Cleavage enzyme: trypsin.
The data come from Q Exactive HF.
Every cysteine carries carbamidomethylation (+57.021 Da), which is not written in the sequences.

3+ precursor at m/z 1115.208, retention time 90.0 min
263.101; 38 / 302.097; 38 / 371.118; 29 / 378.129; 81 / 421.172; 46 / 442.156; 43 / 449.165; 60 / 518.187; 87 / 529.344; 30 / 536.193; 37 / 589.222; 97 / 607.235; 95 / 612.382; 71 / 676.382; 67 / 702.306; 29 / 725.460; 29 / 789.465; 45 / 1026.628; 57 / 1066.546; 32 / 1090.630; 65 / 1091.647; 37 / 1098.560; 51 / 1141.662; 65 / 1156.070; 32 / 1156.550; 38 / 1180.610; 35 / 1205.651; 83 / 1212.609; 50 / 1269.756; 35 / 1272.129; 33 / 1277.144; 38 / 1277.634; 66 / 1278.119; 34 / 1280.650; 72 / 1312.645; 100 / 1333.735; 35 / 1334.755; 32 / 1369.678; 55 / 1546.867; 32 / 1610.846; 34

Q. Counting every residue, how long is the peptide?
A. 29 residues.

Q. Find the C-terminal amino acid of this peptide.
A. R = arginine.

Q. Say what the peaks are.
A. 529.344: y4 | 676.382: y5 +M(ox) | 789.465: y6 +I | 1090.630: y9 +STL | 1205.651: y10 +D | 1333.735: y11 +K | 1610.846: y13 +NY | 1098.560: y18^2 | 1156.070: y19^2 +D | 1212.609: y20^2 +L | 1277.144: y21^2 +E | 1312.645: y22^2 +A | 421.172: b4 | 536.193: b5 +D | 607.235: b6 +A | 612.382: y5-CH4SO | 1026.628: y9-CH4SO | 1141.662: y10-CH4SO | 1269.756: y11-CH4SO | 1546.867: y13-CH4SO | 1066.546: y18-CH4SO^2 | 1180.610: y20-CH4SO^2 | 1280.650: y22-CH4SO^2 | 518.187: b5-H2O | 589.222: b6-H2O | 702.306: b7-H2O | 263.101: int FD | 302.097: int DDA | 378.129: int FDD | 449.165: int AFDD

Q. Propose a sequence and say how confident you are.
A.
* SAFDDAIAELDNLNEDNYKDSTLIM(ox)QLLR, 99%